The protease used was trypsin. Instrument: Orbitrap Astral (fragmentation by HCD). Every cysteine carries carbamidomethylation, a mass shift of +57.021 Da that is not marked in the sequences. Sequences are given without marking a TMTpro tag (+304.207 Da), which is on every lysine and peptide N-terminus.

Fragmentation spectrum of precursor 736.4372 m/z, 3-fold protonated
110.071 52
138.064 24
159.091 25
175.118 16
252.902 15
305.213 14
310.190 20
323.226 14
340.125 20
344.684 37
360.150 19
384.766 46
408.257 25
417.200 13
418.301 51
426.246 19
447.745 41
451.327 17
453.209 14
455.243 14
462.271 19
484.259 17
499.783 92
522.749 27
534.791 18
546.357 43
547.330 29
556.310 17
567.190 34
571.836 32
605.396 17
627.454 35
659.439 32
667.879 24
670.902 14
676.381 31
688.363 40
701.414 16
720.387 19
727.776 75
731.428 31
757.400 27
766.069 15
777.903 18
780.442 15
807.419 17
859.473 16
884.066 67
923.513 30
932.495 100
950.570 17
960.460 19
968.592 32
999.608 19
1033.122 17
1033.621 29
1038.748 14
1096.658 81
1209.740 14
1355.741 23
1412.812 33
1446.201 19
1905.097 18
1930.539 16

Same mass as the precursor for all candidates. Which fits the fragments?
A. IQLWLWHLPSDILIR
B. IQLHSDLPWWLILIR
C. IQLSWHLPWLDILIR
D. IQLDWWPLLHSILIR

Answer: B

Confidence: confident, 99%
What each peak is:
Imm-H: 110.071
Imm-W: 159.091
y1: 175.118
intact tag: 305.213
int(HSD): 340.125
b1: 418.301
int(LHSD): 453.209
b6(2+): 499.783
b2: 546.357
b7-H2O(2+): 547.330
y5: 627.454
b3: 659.439
y7: 999.608
y8: 1096.658
y9: 1209.740